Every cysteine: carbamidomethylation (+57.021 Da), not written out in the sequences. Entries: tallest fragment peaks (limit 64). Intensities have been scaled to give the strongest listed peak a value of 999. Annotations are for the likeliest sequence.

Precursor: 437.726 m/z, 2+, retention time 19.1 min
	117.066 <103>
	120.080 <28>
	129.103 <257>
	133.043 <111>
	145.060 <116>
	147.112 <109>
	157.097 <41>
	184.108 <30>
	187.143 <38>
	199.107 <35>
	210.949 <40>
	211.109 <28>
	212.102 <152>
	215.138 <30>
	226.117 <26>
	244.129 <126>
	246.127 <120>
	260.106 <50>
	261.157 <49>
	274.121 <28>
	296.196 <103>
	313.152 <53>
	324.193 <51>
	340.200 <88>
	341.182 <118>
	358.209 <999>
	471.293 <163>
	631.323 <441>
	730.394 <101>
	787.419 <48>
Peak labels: y1 = 147.112 | y2 = 261.157 | y3 = 358.209 | y4 = 471.293 | y5 = 631.323 | y6 = 730.394 | y7 = 787.419 | b2 = 145.060 | b3 = 244.129 | y1-18 = 129.103 | y3-18 = 340.200 | y3-17 = 341.182 | b3-18 = 226.117 | a2 = 117.066 | int(GV) = 157.097 | int(PN-28) = 184.108 | int(PN) = 212.102 | int(CI-28) = 246.127 | int(VC) = 260.106 | int(CI) = 274.121 | immonium C(cam) = 133.043
Peptide call: SGVCIPNK 0.99
Elemental formula: C36H63N11O12S
Cleavages seen: 7 of 7
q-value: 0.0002
Protein: Complement factor I (CFI, A0A8I3Q318)
Position in protein: 284-291
Taxon: Canis lupus
Precursor neutral mass: 873.437 Da
Order not fixed by the main ion series: none

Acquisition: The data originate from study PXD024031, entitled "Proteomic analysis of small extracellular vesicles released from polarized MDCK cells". The sample was sourced from Canis lupus familiaris. Sample conditions: strain: MDCK; material: small extracellular vesicles (100,000 g pellet) from conditioned medium; medium: culture medium without fetal bovine serum. Proteins were digested with trypsin. For these measurements the instrument was Q Exactive.